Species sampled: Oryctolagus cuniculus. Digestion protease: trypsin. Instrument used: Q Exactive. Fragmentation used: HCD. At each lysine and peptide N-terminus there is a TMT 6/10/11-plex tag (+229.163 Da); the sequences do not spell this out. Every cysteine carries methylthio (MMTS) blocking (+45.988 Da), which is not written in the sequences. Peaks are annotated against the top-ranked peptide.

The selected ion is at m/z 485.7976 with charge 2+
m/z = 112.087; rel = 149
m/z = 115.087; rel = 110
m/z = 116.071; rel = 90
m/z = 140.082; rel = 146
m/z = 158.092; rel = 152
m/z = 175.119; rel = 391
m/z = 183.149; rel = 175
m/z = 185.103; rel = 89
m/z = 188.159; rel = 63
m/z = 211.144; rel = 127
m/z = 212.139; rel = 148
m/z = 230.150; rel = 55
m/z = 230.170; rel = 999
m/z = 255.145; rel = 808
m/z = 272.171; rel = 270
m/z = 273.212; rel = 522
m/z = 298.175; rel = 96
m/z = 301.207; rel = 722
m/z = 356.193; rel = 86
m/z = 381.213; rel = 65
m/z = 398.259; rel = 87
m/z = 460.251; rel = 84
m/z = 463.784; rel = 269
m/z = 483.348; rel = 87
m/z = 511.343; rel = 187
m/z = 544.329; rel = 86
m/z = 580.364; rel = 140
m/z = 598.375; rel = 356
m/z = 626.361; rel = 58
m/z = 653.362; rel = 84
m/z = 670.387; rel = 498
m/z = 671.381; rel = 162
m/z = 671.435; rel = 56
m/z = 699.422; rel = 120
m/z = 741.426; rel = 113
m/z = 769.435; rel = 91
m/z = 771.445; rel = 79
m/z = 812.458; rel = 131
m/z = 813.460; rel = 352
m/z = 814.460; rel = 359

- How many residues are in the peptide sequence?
  A total of 7 residues.

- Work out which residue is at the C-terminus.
  R, that is, arginine.

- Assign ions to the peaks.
  175.12,y1
272.17,y2
460.25,y4
670.39,y6
301.21,b1
398.26,b2
511.34,b3
598.38,b4
699.42,b5
158.09,y1-17
255.15,y2-17
356.19,y3-17
653.36,y6-17
580.36,b4-18
273.21,a1
483.35,a3
183.15,internal PL-28
211.14,internal PL
298.18,internal PLS
112.09,Imm-R-17
230.17,whole tag

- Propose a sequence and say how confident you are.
  APLSTPR, probability 0.98

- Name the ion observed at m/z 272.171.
  m/z 272.171 is labelled y2, which refers to the last 2 residues (PR), charge 1+.

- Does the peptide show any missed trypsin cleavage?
  No.